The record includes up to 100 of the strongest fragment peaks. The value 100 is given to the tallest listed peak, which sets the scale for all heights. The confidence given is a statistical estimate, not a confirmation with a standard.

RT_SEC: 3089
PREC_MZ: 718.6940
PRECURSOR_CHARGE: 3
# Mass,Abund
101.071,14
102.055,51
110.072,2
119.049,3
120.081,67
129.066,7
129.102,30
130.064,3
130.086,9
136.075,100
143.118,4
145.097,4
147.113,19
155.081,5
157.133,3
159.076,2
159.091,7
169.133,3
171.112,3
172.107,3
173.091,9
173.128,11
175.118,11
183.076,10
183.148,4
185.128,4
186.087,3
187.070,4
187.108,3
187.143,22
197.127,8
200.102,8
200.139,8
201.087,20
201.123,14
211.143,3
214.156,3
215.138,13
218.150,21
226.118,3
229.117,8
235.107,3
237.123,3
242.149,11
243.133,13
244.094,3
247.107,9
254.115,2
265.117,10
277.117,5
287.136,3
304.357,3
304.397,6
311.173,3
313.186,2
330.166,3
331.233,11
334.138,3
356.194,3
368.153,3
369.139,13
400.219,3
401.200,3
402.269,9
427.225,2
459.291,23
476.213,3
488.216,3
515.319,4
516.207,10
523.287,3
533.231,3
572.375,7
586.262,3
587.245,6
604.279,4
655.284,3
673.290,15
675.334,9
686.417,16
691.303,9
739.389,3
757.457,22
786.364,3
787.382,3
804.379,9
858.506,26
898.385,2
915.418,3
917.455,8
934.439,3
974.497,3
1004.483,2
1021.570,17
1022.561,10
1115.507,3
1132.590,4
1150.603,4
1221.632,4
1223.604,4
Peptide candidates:
1. QAADFASLEAEYTANIGAIAK, probability 0.99
Elemental formula: C95H148N24O33 | Source protein: Uncharacterized protein (PCOR1329_LOCUS77269, A0ABN9XJ59) | Position in protein: 91-111 | Neutral mass: 2153.060 Da | Order not fixed by the main ion series: Q1-A2, A3-F5
Assigned peaks: 136.075 = Imm-Y; 120.081 = Imm-F; 102.055 = Imm-E; 129.102 = y1-18; 858.506 = y9; 459.291 = y5; 757.457 = y8; 218.150 = y2; 201.087 = int EA; 147.113 = y1; 1021.570 = y10; 686.417 = y7; 673.290 = b7-18; 101.071 = a1; 201.123 = y2-17; 215.138 = int LE-28; 369.139 = b4-17; 243.133 = int LE; 331.233 = y3; 242.149 = int IGA; 265.117 = int YT; 516.207 = b5-17; 183.076 = b2-17; 173.091 = int TA; 402.269 = y4; 804.379 = b8; 691.303 = b7; 130.086 = y1-17; 247.107 = int YT-18; 200.139 = y2-18; 200.102 = b2; 129.066 = int GA; 572.375 = y6; 587.245 = b6-17; 155.081 = int TA-18; 1150.603 = y11; 145.097 = int TA-28; 185.128 = int AI; 1221.632 = y12; 604.279 = b6; 187.070 = int AD; 143.118 = int IG-28; 1132.590 = y11-18; 786.364 = b8-18; 237.123 = int YT-28; 334.138 = int ADF; 368.153 = b4-18; 186.087 = int AN; 330.166 = int SLE; 915.418 = b9-18; 171.112 = int IG; 172.107 = a2; 401.200 = int ASLE; 1115.507 = b11-18; 533.231 = b5; 356.194 = int ANIG; 586.262 = b6-18; 287.136 = int TAN; 400.219 = int TANI; 157.133 = int AI-28; 159.076 = int AS; 254.115 = b3-17; 313.186 = int GAIA; 1004.483 = b10

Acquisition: Source species: Prorocentrum donghaiense. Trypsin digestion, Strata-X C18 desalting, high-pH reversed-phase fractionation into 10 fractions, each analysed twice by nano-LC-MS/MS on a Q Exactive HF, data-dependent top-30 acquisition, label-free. Experimental condition: material: cells (field phytoplankton); setting: coastal sea, dinoflagellate bloom area; extract: tryptic peptides, high-pH reversed-phase fraction. Protease for the digest: trypsin. Instrument: Q Exactive HF (fragmentation by HCD).